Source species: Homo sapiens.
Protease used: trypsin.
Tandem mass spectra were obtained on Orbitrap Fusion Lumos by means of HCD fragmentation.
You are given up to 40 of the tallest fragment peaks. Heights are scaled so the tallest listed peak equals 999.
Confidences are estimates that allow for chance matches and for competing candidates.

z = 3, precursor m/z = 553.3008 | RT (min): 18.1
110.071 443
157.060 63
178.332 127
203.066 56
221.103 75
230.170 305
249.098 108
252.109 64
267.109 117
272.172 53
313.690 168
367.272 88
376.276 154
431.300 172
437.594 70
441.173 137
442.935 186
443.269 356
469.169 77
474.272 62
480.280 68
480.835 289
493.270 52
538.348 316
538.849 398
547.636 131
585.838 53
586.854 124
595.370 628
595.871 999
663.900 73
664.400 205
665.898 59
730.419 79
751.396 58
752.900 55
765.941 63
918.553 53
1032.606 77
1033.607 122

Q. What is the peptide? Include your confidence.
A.
#1 SDEHNDVQK(tmt)K(tmt): very strong, 99%

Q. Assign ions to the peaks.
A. immonium H at 110.071; b2 at 203.066; whole tag at 230.170; y2^2 at 367.272; y1 at 376.276; y3^2 at 431.300; a4 at 441.173; y7^3 at 442.935; b4 at 469.169; y4^2 at 480.835; y5^2 at 538.348; y5^2 M+1 at 538.849; y6-NH3^2 at 586.854; y6^2 at 595.370; y7^2 at 663.900